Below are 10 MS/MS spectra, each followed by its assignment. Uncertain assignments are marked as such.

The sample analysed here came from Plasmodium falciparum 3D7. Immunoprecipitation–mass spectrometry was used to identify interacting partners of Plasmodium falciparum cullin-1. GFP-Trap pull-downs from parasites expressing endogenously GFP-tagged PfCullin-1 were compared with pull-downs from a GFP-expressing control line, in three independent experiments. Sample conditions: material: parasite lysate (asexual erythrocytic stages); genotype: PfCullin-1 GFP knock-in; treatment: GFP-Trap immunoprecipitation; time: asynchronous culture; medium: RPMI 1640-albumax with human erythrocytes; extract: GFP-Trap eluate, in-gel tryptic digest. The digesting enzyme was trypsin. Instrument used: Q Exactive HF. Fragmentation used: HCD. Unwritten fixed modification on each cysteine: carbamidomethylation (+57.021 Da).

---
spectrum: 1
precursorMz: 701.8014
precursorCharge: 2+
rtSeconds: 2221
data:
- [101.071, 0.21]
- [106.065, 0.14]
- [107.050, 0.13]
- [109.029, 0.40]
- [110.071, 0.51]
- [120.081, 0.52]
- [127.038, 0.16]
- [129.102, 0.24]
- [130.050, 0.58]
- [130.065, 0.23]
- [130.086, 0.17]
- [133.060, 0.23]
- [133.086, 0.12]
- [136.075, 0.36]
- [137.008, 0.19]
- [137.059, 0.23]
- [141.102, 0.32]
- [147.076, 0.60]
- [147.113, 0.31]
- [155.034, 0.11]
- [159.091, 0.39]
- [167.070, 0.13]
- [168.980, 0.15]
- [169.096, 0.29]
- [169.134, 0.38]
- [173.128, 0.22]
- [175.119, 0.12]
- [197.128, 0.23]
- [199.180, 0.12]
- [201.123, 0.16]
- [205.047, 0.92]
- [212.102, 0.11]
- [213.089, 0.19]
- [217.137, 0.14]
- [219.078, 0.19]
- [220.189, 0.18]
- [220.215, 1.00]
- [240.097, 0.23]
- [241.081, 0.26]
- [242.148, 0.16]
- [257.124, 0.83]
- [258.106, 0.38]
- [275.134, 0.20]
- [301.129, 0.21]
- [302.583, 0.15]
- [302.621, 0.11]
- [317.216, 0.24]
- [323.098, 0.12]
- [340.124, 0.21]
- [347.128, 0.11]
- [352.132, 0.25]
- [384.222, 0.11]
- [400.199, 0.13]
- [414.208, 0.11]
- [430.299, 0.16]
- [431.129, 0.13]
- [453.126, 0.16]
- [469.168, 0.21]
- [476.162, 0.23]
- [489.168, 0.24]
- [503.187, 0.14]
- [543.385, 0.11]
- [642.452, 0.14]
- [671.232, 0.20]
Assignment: no peptide assigned

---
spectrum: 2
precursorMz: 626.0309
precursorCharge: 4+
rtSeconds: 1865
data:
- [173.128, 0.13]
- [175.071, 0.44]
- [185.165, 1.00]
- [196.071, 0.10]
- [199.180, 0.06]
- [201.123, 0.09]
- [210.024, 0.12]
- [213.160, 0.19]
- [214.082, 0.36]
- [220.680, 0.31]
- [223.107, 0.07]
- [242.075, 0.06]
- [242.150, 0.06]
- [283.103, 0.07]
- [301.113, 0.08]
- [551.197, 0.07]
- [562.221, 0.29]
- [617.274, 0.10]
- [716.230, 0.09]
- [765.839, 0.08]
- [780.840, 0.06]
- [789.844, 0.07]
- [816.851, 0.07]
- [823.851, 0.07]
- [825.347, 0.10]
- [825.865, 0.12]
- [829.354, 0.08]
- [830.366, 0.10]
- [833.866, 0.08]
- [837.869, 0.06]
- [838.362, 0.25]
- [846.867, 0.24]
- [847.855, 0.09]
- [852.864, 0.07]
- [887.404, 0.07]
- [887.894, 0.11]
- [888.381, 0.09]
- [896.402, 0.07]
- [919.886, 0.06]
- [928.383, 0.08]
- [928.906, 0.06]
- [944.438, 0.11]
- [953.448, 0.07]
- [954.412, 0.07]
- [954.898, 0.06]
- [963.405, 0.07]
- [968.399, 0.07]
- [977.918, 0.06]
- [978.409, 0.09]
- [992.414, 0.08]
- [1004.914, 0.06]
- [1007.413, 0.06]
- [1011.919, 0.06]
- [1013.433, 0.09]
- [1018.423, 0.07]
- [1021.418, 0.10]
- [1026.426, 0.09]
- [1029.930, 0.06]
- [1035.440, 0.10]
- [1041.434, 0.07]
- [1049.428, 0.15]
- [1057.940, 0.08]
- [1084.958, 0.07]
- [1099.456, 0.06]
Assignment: no peptide assigned

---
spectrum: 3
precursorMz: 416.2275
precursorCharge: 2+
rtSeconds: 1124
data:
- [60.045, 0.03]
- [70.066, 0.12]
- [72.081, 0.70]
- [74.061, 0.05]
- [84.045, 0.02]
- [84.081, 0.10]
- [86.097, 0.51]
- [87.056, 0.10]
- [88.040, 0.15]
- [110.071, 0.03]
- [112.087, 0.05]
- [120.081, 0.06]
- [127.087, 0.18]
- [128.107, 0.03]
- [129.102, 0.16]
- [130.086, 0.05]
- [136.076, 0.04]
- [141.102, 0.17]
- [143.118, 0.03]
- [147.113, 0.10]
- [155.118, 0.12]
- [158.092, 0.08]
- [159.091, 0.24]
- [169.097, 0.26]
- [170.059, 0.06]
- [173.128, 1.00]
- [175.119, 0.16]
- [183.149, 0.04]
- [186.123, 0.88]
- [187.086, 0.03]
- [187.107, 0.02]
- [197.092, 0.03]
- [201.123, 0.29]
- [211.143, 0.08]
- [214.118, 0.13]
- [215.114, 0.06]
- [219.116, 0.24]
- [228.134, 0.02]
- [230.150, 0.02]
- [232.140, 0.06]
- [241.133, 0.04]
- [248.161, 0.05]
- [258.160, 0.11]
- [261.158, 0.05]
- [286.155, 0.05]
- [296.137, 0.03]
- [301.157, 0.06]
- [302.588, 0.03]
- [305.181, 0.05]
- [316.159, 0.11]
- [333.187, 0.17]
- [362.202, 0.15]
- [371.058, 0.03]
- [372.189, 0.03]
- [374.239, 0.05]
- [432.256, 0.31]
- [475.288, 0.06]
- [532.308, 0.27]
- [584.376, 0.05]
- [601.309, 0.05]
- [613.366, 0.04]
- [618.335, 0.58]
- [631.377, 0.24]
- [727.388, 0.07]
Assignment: unknown

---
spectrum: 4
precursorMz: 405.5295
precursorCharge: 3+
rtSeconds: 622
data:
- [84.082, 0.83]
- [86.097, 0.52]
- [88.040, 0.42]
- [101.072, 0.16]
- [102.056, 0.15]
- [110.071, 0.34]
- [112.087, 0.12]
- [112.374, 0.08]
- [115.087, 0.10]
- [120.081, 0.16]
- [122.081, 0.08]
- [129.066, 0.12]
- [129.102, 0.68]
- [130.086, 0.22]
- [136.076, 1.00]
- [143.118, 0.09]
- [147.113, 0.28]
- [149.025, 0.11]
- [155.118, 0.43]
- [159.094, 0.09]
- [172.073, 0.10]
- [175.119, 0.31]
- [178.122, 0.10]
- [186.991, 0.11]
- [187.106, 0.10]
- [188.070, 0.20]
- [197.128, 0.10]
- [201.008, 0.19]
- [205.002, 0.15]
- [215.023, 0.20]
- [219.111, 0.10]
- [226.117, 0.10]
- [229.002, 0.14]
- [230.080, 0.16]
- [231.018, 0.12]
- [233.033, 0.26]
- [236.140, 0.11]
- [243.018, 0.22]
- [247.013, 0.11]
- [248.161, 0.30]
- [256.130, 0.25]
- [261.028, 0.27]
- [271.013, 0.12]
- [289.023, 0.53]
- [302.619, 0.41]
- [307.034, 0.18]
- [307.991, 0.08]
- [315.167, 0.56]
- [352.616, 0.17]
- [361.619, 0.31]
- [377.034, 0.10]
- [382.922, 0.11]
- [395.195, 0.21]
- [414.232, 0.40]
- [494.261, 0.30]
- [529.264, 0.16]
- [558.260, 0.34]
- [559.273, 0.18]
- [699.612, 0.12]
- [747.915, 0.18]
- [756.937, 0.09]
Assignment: unidentified

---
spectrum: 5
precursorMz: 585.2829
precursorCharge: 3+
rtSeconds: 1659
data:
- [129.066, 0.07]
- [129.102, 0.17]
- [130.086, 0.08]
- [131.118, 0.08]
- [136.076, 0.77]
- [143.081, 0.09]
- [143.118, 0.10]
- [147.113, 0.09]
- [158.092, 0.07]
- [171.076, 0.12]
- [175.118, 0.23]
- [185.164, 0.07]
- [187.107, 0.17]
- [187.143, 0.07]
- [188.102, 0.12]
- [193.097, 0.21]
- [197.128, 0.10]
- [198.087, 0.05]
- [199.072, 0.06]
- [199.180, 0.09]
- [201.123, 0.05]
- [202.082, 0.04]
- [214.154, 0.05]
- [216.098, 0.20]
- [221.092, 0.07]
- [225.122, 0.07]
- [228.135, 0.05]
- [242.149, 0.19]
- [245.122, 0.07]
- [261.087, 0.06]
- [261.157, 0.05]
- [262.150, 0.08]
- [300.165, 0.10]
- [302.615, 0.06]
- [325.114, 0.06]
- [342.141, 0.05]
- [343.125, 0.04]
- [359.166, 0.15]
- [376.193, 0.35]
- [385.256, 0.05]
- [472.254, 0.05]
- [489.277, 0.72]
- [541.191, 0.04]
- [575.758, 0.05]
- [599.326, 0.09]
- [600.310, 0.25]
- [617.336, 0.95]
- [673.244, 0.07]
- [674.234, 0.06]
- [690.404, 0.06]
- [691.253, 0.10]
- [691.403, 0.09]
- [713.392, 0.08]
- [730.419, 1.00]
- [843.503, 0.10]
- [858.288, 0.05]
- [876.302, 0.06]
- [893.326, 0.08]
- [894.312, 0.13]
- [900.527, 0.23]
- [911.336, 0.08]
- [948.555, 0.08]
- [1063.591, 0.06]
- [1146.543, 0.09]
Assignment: NTDGSTDYGILQINSR
Reliability: 99%
Matched peaks: 730.419 (y6), 617.336 (y5), 136.076 (Y immonium), 489.277 (y4), 376.193 (y3), 600.310 (y5-NH3), 900.527 (y8), 175.118 (y1), 193.097 (internal-YG-CO), 216.098 (b2), 242.149 (internal-LQ), 359.166 (y3-NH3), 894.312 (b9-NH3), 188.102 (a2), 691.253 (b7), 300.165 (y5-H2O++), 843.503 (y7), 599.326 (y5-H2O), 262.150 (y2), 893.326 (b9-H2O), 911.336 (b9), 713.392 (y6-NH3), 673.244 (b7-H2O), 221.092 (internal-YG), 158.092 (y1-NH3), 245.122 (y2-NH3), 1063.591 (y9), 199.072 (b2-NH3), 228.135 (internal-IN), 214.154 (internal-LQ-CO), 472.254 (y4-NH3), 198.087 (b2-H2O), 202.082 (internal-NS)

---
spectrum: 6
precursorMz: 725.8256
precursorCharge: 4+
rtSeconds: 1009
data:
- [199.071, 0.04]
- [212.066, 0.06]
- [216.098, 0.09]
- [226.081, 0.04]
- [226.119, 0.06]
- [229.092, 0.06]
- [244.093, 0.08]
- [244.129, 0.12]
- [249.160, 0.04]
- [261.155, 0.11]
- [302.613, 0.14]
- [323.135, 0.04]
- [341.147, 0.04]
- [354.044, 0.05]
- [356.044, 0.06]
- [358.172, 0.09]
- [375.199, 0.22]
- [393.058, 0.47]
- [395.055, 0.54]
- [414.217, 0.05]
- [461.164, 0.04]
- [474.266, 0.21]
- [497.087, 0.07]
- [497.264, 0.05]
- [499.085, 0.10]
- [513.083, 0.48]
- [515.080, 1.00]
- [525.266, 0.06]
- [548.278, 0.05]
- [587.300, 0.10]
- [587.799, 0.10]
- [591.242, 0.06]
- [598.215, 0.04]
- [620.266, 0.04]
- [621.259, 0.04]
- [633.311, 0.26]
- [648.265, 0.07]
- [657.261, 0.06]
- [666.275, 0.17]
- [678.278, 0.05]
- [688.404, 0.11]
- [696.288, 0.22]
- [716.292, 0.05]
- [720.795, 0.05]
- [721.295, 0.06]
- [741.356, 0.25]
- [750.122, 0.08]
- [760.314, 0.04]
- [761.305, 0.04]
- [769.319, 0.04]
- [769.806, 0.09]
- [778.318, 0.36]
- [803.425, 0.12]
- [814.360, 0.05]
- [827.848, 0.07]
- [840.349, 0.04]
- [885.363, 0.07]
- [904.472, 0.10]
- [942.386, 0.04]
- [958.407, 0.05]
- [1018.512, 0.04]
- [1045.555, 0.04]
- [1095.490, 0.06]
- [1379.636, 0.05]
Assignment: NEDNKDLEHGSSNDVNNNTDTLVNNK
Reliability: 99%
Matched peaks: 778.318 (b14++), 375.199 (y3), 474.266 (y4), 666.275 (b18+++), 244.129 (y2-NH3), 803.425 (y7), 688.404 (y6), 261.155 (y2), 904.472 (y8), 216.098 (a2), 769.806 (b14-NH3++), 358.172 (y3-NH3), 244.093 (b2), 827.848 (b15++), 721.295 (b13++ isotope), 958.407 (b8), 716.292 (b6), 720.795 (b13++), 1018.512 (y9), 769.319 (b14-H2O++), 620.266 (b11++), 226.081 (b2-H2O)

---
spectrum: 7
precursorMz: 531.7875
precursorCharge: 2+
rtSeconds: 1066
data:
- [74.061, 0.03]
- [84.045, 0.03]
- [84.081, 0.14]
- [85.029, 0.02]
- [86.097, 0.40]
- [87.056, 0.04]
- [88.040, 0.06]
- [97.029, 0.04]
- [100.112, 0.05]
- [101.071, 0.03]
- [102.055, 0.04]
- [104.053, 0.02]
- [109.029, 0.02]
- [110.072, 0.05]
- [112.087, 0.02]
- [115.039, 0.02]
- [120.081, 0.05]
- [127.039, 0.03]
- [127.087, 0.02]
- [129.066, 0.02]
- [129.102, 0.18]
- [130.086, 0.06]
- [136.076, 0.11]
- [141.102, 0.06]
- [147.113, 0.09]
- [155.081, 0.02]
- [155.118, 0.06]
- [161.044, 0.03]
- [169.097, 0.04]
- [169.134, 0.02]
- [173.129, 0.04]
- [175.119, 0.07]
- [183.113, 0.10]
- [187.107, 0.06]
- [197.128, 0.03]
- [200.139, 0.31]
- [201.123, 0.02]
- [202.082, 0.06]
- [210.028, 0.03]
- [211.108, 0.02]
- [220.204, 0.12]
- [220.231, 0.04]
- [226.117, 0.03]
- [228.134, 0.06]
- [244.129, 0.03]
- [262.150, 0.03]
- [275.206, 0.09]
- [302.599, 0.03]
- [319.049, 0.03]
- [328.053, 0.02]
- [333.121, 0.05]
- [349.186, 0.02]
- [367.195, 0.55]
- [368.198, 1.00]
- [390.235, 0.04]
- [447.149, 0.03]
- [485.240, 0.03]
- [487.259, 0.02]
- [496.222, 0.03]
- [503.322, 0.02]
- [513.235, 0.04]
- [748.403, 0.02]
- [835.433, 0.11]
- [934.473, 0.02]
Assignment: NLSNMLDKK
Reliability: 85%
Matched peaks: 86.097 (L/I immonium), 200.139 (a2), 129.102 (y1-H2O), 84.081 (K-NH3 immonium), 835.433 (y7), 147.113 (y1), 275.206 (y2), 88.040 (D immonium), 228.134 (b2), 130.086 (y1-NH3), 333.121 (internal-SNM), 87.056 (a1), 390.235 (y3), 104.053 (M immonium), 748.403 (y6), 211.108 (b2-NH3), 503.322 (y4)

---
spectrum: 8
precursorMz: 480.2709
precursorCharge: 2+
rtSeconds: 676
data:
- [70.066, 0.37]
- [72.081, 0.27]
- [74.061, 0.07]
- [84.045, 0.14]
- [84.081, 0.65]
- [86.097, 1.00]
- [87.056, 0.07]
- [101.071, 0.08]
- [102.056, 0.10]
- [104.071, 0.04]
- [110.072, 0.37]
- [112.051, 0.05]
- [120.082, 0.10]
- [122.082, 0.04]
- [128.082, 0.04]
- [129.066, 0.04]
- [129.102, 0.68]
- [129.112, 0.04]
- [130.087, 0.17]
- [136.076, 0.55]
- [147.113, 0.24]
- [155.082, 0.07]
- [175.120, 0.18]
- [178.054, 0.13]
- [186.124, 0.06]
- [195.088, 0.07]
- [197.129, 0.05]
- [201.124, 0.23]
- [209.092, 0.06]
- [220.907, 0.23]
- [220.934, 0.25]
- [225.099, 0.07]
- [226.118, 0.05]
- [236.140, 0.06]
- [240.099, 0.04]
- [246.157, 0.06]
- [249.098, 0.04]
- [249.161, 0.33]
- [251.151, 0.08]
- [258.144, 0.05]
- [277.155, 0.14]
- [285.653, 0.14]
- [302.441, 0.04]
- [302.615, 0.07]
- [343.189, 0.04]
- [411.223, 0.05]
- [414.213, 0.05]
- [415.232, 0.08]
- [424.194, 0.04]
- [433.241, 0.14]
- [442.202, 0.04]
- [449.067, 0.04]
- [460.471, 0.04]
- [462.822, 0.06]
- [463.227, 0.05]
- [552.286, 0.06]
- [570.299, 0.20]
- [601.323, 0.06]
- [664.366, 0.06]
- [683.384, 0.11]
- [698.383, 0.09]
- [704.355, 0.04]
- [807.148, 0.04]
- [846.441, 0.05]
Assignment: IYIHGTQK
Reliability: 95%
Matched peaks: 86.097 (L/I immonium), 129.102 (y1-H2O), 84.081 (K-NH3 immonium), 136.076 (Y immonium), 110.072 (H immonium), 249.161 (a2), 147.113 (y1), 570.299 (y5), 130.087 (y1-NH3), 433.241 (y4), 285.653 (y5++), 277.155 (b2), 84.045 (Q-NH3 immonium), 683.384 (y6), 101.071 (Q immonium), 251.151 (internal-IH), 415.232 (y4-H2O), 195.088 (internal-HG), 74.061 (T immonium), 552.286 (y5-H2O), 846.441 (y7), 258.144 (y2-NH3), 414.213 (internal-YIH), 424.194 (internal-HGTQ), 343.189 (b6++)

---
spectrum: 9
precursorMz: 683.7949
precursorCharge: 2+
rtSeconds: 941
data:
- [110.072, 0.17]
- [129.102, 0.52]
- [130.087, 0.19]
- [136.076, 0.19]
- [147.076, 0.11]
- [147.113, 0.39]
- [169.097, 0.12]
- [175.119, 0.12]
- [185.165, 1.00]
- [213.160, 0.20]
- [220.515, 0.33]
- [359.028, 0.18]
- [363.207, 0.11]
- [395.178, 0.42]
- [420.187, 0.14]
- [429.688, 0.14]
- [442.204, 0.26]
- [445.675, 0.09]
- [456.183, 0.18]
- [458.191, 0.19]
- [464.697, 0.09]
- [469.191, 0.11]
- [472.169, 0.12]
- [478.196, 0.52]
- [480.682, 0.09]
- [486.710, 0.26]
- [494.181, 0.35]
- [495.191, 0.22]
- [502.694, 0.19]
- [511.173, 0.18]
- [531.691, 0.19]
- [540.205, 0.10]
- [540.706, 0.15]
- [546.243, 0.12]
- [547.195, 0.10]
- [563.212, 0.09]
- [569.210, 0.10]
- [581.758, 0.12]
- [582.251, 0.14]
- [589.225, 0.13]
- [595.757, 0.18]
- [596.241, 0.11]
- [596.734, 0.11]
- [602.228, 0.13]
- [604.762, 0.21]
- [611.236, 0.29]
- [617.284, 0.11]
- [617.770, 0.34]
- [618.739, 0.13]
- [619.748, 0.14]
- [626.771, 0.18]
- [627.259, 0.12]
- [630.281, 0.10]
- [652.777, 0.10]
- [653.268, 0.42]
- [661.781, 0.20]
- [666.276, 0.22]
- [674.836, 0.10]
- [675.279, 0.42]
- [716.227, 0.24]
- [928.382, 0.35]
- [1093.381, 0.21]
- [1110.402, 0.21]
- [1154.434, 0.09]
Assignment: not identified

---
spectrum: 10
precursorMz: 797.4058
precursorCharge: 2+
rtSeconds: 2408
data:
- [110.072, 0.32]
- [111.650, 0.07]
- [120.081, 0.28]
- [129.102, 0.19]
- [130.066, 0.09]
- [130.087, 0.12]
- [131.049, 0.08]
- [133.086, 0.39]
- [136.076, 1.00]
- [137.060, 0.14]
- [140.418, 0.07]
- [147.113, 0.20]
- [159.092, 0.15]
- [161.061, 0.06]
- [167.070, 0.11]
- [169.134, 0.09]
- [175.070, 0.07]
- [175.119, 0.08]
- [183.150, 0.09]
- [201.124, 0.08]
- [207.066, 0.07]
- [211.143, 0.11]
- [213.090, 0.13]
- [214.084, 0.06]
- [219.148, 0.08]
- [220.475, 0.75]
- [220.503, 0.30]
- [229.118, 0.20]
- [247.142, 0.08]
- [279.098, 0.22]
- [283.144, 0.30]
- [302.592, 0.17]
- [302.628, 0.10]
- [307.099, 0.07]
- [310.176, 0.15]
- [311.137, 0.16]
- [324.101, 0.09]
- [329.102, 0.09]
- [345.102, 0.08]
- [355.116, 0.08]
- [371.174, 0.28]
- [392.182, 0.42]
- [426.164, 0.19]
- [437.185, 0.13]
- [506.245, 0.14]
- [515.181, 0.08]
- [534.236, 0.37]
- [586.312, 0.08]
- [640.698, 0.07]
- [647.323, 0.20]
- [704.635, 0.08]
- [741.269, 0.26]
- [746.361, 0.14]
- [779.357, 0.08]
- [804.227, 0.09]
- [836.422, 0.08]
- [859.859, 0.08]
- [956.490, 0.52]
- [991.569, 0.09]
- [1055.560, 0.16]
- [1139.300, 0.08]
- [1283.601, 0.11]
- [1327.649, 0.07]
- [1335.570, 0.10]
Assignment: IDYFVPLCYIYK
Reliability: 95%
Matched peaks: 136.076 (Y immonium), 956.490 (y7), 392.182 (b3), 534.236 (internal-PLCY), 371.174 (internal-PLC), 120.081 (F immonium), 147.113 (y1), 647.323 (internal-PLCYI), 229.118 (b2), 426.164 (internal-DYF), 129.102 (y1-H2O), 1055.560 (y8), 310.176 (y2), 746.361 (y5), 437.185 (internal-LCY), 130.087 (y1-NH3), 201.124 (a2)